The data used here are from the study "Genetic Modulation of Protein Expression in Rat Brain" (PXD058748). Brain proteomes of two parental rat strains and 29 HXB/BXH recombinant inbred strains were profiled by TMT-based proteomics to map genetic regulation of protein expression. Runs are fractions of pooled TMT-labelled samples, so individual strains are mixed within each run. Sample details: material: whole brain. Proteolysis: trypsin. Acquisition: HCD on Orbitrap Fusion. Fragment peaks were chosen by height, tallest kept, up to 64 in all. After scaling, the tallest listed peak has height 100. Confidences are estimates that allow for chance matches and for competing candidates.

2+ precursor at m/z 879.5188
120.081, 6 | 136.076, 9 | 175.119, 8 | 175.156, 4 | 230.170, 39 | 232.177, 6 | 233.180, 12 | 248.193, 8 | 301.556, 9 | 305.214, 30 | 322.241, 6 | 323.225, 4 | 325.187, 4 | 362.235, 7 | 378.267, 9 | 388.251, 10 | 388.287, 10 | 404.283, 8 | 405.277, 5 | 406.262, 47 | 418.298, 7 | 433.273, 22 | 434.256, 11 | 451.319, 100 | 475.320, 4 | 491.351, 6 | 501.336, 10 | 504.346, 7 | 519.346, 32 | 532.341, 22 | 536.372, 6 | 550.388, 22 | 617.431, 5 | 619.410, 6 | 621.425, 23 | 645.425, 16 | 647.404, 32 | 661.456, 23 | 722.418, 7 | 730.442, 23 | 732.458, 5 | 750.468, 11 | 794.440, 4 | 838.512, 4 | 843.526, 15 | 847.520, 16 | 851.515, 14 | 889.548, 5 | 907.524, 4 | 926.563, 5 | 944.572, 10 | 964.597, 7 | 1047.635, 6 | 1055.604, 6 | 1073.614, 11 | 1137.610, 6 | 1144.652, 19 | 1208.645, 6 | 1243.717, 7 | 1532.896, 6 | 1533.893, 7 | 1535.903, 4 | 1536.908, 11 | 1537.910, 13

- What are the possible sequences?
  (tmtpro)-TIQM(ox)LTEAVK(tmtpro) (99%)

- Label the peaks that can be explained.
  y1: 451.319
y2: 550.388
y3: 621.425
y4: 750.468
y5: 851.515
y6: 964.597
b1: 406.262
b2: 519.346
b3: 647.404
b4: 794.440
b5: 907.524
b7: 1137.610
b8: 1208.645
y4-H2O: 732.458
y7-CH4SO: 1047.635
b2-H2O: 501.336
b4-CH4SO: 730.442
b5-CH4SO: 843.526
b6-CH4SO: 944.572
b7-CH4SO: 1073.614
b8-CH4SO: 1144.652
b9-CH4SO: 1243.717
a1: 378.267
a2: 491.351
a3: 619.410
p-CH4SO++: 847.520
intact tag: 305.214

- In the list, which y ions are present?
  y1, y2, y3, y4, y5 and y6.

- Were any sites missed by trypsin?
  No missed cleavages.

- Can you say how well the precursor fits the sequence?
  theoretical_mz=879.5200; error=-1.3 ppm.